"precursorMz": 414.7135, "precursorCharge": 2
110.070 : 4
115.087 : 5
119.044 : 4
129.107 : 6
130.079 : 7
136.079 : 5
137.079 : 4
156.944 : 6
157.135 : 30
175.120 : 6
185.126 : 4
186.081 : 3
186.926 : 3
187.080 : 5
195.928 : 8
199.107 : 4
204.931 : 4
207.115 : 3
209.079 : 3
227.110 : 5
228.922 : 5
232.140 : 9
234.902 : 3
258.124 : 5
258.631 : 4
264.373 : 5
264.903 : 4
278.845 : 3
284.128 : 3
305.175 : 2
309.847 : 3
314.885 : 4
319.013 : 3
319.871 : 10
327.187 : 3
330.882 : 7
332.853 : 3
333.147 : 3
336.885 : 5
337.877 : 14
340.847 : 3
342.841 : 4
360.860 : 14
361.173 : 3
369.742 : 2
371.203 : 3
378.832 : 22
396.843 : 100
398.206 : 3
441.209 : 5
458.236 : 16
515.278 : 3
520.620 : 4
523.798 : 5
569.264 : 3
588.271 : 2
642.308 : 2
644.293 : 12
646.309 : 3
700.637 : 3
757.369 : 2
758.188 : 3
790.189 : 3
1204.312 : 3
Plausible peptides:
#1 ALGEPEGR [highly likely, 95%]
Modifications: none; Theoretical neutral mass: 827.4137 Da; Mass error: -1.5 ppm; Share of listed intensity explained: 19%; Backbone bonds with an ion: 4 of 7; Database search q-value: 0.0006; Protein: ferredoxin--NADP(+) reductase (Cgl2754, Q8NM28); Species: Corynebacterium glutamicum; Neutral mass: 827.412 Da; Order not shown by the fragments: A1-L2, G3-E4, P5-E6
Peak annotations:
m/z 175.120: y1
m/z 232.140: y2
m/z 458.236: y4
m/z 644.293: y6
m/z 185.126: b2
m/z 441.209: y4-17
m/z 569.264: y5-18
m/z 157.135: a2

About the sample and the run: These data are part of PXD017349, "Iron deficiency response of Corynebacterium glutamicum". Sample source (organism): Corynebacterium glutamicum ATCC 13032. Conditions of this sample: strain: ATCC 13032; genotype: wild type; material: cells; medium: glucose minimal medium; time: late exponential phase; treatment: regular iron; dose: 36 µM iron. The sample was digested using trypsin. These spectra were measured on TripleTOF 6600.